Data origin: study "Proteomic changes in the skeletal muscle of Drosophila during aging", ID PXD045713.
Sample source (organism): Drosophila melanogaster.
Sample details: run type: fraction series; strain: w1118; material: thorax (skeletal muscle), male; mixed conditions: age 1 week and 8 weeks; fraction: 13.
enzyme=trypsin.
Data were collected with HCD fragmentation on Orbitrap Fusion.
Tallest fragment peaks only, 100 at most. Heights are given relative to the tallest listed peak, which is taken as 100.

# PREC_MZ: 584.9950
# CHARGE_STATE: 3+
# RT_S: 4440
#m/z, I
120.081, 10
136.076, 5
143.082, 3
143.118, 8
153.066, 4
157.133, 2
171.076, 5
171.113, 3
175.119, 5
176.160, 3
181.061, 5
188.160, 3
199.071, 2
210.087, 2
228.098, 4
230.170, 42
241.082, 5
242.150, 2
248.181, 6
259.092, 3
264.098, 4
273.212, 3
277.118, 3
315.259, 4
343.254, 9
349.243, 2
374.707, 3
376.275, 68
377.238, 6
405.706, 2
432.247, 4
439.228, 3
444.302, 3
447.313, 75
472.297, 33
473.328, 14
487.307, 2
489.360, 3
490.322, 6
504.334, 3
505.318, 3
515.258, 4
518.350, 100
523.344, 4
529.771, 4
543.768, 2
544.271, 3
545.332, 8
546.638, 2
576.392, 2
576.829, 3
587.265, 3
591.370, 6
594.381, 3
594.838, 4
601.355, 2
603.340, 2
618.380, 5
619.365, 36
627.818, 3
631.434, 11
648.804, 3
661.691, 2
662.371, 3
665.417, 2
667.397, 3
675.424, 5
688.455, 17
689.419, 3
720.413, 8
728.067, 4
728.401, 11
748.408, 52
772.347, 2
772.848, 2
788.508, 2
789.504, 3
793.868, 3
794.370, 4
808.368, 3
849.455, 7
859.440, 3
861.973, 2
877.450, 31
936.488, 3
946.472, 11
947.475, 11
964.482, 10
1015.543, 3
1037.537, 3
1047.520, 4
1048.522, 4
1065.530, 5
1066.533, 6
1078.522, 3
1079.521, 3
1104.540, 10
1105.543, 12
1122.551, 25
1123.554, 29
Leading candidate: (tmt)-LEFEESTGIAAK(tmt)
Estimated confidence: high, 90%
Close rivals: none close
PTMs: a TMT 6/10/11-plex tag on the N-terminus and a TMT 6/10/11-plex tag on K12
Precursor error: -4.5 ppm
Intensity explained: 75%
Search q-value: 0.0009
Precursor neutral mass: 1751.963 Da
Order not fixed by the main ion series: none
Explained peaks: Imm-F = 120.08; internal AA = 143.08; internal GI-28 = 143.12; internal GI = 171.11; cleaved tag = 230.17; internal EE-18 = 241.08; internal GIA = 242.15; internal EE = 259.09; internal EF = 277.12; a1 = 315.26; b1 = 343.25; y1 = 376.28; a2 = 444.30; y2 = 447.31; b2 = 472.30; y3 = 518.35; a3 = 591.37; b3-18 = 601.36; b3 = 619.37; y4 = 631.43; y5 = 688.46; a4 = 720.41; b4 = 748.41; y6 = 789.50; a5 = 849.46; b5-18 = 859.44; b5 = 877.45; a6 = 936.49; b6-18 = 946.47; b6-18 13C = 947.48; b6 = 964.48; a7 = 1037.54; b7-18 = 1047.52; b7-18 13C = 1048.52; b7 = 1065.53; b7 13C = 1066.53; b8-18 = 1104.54; b8-18 13C = 1105.54; b8 = 1122.55; b8 13C = 1123.55